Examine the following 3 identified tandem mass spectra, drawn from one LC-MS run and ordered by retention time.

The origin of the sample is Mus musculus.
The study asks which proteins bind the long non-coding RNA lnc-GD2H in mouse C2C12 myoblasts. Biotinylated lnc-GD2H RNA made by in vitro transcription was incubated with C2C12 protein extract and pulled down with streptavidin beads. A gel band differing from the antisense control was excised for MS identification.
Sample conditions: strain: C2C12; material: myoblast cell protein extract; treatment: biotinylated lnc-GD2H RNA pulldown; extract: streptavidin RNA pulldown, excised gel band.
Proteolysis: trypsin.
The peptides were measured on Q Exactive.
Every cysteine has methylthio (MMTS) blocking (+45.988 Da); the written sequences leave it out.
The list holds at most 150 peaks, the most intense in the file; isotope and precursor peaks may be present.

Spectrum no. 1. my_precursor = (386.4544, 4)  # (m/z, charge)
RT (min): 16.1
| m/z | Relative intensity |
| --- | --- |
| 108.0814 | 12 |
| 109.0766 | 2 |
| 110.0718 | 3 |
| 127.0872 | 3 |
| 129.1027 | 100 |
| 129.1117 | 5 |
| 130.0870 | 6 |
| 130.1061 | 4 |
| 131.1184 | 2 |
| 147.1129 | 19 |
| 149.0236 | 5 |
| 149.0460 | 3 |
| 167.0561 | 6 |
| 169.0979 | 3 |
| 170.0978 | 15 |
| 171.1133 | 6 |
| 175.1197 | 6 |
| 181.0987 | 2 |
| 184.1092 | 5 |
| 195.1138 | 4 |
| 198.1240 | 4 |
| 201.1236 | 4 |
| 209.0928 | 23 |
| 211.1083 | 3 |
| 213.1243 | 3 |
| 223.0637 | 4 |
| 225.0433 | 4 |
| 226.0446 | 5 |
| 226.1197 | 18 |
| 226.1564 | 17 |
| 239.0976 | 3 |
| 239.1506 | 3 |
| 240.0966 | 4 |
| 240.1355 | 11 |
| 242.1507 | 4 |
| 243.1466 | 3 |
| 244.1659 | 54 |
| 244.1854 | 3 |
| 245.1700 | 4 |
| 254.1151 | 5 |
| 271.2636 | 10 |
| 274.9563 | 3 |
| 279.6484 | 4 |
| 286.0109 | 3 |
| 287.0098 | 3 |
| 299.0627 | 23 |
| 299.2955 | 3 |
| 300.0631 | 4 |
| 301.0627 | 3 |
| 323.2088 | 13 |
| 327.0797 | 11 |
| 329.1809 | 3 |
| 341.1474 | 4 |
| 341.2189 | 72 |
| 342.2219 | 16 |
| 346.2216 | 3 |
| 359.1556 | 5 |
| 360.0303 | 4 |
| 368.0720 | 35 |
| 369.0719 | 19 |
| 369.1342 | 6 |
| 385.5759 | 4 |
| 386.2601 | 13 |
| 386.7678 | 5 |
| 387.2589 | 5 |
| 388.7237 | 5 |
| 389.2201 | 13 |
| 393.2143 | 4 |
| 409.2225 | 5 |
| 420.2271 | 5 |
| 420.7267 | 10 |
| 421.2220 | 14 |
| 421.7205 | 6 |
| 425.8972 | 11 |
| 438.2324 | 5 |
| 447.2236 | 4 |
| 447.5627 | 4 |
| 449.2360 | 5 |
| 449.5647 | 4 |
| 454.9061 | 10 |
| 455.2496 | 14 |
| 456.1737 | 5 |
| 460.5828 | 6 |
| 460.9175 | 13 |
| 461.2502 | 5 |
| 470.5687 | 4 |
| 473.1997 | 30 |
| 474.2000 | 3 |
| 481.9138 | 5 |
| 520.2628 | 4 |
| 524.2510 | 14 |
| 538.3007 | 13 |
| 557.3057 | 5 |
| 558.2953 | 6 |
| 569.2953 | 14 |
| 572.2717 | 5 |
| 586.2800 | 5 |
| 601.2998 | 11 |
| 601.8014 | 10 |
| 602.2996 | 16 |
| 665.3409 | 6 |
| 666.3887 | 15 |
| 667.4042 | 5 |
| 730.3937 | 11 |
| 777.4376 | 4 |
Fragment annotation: 147.1129 is y1; 244.1659 is y2; 341.2189 is y3; 171.1133 is y3(2+); 602.2996 is y5; 730.3937 is y6; 601.2998 is y10(2+); 665.3409 is y11(2+); 481.9138 is y12(3+); 572.2717 is b5; 129.1027 is y1-H2O; 130.0870 is y1-NH3; 226.1564 is y2-H2O; 323.2088 is y3-H2O; 438.2324 is y4-NH3; 538.3007 is y5-CH4SO; 359.1556 is internal KDD; 473.1997 is internal NKDD; 130.1061 is y1-H2O isotope; 245.1700 is y2 isotope; 342.2219 is y3 isotope; 474.2000 is internal NKDD isotope; 601.8014 is y10(2+) isotope
Proposed peptide: VNKDDIQKM[Oxidation]NPPK
Posterior probability: 0.99
Precursor error: +0.9 ppm | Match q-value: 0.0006 | Order not fixed by the main ion series: I6-Q7, M9-N10

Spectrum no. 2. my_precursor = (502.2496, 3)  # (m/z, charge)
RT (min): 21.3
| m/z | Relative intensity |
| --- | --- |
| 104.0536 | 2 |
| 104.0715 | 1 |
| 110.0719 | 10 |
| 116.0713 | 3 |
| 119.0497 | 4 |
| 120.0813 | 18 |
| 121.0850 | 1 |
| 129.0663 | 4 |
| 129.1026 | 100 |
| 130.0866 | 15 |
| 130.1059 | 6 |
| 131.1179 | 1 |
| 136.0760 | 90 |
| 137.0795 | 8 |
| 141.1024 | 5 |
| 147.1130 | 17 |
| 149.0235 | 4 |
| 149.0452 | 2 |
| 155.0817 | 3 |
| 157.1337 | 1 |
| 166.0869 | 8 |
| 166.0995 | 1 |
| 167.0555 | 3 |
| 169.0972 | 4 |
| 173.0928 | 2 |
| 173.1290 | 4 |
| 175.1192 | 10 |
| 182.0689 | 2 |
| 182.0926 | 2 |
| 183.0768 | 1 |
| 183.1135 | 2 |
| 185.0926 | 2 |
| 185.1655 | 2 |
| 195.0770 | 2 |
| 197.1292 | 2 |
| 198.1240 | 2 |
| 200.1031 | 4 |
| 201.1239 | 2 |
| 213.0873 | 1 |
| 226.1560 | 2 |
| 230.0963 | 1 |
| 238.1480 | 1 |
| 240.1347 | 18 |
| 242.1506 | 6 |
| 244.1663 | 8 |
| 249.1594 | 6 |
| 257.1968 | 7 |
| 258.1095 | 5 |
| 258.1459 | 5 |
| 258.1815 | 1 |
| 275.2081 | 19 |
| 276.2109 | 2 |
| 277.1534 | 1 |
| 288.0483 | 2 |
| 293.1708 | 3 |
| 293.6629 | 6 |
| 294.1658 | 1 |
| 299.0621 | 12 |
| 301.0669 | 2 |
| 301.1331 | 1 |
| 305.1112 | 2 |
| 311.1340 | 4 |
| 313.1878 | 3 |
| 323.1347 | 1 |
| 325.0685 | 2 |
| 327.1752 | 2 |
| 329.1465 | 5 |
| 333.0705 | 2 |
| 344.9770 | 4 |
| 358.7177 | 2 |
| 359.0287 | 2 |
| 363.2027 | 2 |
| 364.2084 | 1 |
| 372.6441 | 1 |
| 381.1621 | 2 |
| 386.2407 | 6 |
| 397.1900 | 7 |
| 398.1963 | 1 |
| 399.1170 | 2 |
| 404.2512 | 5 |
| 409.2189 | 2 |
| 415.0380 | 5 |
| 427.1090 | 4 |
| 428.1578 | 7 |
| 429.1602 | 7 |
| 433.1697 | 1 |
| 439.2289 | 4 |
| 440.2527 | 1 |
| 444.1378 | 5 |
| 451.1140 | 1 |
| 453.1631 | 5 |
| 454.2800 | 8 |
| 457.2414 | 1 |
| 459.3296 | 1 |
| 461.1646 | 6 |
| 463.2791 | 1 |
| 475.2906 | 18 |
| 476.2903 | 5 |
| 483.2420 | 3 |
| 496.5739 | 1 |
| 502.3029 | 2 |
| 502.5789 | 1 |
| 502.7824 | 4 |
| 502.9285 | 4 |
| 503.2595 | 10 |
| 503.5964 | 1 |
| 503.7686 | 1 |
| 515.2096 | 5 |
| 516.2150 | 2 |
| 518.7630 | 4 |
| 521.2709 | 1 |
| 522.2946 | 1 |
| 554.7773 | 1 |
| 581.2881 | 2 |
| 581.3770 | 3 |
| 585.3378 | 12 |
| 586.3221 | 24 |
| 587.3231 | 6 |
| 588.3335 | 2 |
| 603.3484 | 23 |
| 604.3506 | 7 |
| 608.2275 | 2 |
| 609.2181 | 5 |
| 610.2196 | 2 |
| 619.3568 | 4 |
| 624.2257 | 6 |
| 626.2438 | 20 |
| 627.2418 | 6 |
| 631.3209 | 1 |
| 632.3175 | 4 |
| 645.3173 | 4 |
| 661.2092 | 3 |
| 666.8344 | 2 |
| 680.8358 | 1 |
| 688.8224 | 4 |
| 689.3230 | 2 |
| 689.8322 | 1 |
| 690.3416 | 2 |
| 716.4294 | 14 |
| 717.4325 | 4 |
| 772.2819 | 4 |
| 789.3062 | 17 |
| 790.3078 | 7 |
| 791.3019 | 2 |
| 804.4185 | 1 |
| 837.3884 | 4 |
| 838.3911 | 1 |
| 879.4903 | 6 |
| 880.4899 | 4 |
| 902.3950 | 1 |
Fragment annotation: 147.1130 is y1; 475.2906 is y4; 238.1480 is y4(2+); 603.3484 is y5; 716.4294 is y6; 358.7177 is y6(2+); 183.0768 is b2; 789.3062 is b8; 902.3950 is b9; 129.1026 is y1-H2O; 130.0866 is y1-NH3; 173.0928 is y3-NH3(2+); 585.3378 is y5-H2O; 586.3221 is y5-NH3; 293.1708 is y5-H2O(2+); 293.6629 is y5-NH3(2+); 581.2881 is y10-NH3(2+); 772.2819 is b8-NH3; 838.3911 is b9-CH4SO; 155.0817 is a2; 496.5739 is prec-NH3(3+); 240.1347 is internal GSI-H2O; 258.1459 is internal GSI; 457.2414 is internal QLTN; 104.0536 is M immonium; 130.1059 is y1-H2O isotope; 294.1658 is y5-NH3(2+) isotope; 476.2903 is y4 isotope; 587.3231 is y5-NH3 isotope; 604.3506 is y5 isotope; 717.4325 is y6 isotope; 790.3078 is b8 isotope
Proposed peptide: [Gln->pyro-Glu]-QAGSISM[Oxidation]DLQLTNK
Posterior probability: 0.90
Precursor error: +2.0 ppm | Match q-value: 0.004 | Order not fixed by the main ion series: Q1-A2, G3-D8, L11-N13

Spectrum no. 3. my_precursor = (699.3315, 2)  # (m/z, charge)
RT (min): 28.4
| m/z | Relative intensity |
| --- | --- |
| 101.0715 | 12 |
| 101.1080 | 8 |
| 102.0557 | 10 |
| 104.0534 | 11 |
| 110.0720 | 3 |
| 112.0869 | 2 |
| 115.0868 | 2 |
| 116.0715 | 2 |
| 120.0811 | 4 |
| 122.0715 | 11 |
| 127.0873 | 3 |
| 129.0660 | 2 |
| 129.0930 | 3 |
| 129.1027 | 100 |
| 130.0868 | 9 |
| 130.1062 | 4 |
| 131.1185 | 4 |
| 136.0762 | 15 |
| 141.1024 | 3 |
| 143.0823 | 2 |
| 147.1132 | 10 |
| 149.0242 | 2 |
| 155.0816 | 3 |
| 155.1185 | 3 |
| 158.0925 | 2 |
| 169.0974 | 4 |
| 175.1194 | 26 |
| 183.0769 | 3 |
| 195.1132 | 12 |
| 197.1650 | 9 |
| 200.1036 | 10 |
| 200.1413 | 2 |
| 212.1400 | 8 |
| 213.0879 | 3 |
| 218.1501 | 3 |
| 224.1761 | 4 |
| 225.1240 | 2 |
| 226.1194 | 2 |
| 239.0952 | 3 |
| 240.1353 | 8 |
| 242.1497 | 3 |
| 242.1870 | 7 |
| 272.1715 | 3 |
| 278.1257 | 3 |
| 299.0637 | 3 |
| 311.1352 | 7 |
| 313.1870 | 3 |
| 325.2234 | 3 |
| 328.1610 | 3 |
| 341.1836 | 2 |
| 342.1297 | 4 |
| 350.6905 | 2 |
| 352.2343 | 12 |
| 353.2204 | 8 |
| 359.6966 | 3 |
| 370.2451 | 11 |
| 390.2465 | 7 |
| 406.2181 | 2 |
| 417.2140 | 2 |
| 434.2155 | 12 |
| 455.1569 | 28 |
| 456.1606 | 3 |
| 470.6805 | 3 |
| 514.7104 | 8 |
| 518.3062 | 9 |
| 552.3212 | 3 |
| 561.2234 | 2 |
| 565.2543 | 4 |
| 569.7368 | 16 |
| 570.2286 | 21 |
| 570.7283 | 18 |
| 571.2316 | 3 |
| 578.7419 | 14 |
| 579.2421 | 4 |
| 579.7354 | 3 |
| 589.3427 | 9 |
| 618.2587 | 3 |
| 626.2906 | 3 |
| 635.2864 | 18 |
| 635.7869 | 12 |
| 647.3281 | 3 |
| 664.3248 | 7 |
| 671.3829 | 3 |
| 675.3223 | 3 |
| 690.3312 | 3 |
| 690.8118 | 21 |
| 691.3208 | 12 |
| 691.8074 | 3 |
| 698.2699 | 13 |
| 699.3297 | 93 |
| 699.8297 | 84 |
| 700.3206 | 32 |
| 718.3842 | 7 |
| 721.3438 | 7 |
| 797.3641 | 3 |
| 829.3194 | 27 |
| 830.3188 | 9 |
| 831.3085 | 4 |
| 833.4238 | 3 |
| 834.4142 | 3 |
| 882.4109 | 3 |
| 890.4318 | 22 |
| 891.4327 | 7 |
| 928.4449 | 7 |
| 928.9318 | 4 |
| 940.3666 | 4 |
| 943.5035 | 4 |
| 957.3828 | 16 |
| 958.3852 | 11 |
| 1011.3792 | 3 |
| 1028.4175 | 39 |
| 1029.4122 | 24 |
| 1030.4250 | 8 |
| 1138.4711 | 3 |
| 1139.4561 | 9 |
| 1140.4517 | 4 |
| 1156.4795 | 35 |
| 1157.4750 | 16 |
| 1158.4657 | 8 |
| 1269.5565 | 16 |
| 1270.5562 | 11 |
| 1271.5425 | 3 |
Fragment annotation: 175.1194 is y1; 455.1569 is y3; 829.3194 is y6; 957.3828 is y7; 1028.4175 is y8; 514.7104 is y8(2+); 1156.4795 is y9; 578.7419 is y9(2+); 1269.5565 is y10; 635.2864 is y10(2+); 242.1870 is b2; 370.2451 is b3; 943.5035 is b8; 158.0925 is y1-NH3; 470.6805 is y7-NH3(2+); 1138.4711 is y9-H2O; 1139.4561 is y9-NH3; 569.7368 is y9-H2O(2+); 570.2286 is y9-NH3(2+); 224.1761 is b2-H2O; 352.2343 is b3-H2O; 353.2204 is b3-NH3; 101.1080 is a1; 690.3312 is prec-H2O(2+); 690.8118 is prec-NH3(2+); 699.3297 is prec(2+); 200.1036 is internal QA; 242.1497 is internal LQ; 313.1870 is internal LQA; 328.1610 is internal QAQ; 101.0715 is Q immonium; 104.0534 is M immonium; 112.0869 is R-NH3 immonium; 456.1606 is y3 isotope; 570.7283 is y9-NH3(2+) isotope; 571.2316 is y9-NH3(2+) 2nd isotope; 579.2421 is y9(2+) isotope; 635.7869 is y10(2+) isotope; 699.8297 is prec(2+) isotope; 830.3188 is y6 isotope; 958.3852 is y7 isotope; 1029.4122 is y8 isotope; 1140.4517 is y9-NH3 isotope; 1157.4750 is y9 isotope; 1270.5562 is y10 isotope
Proposed peptide: KLQAQMKDCMR
Posterior probability: 0.99
Precursor error: +2.6 ppm | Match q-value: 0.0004 | Order not fixed by the main ion series: M6-D8, C9-M10